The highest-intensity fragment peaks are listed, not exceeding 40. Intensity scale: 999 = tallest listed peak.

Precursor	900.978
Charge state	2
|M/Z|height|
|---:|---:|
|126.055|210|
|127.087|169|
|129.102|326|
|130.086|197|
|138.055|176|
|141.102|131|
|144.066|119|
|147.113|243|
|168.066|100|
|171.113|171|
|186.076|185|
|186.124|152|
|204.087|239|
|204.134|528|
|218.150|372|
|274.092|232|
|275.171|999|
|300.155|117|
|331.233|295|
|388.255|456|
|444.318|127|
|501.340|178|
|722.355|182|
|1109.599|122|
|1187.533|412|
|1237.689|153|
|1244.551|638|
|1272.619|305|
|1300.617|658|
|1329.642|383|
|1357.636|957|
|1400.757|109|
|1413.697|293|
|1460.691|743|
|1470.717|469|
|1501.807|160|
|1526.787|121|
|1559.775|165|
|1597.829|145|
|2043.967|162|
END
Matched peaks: -
Call: unknown
Neutral mass: 1799.941 Da

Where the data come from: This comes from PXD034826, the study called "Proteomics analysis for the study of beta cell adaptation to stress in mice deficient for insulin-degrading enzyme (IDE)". Origin (species): Mus musculus. The sample: strain: NOD; material: pancreatic islets. The proteins had been digested by trypsin. Instrument: timsTOF. Charge deconvolution was applied to those fragments whose charge was readable.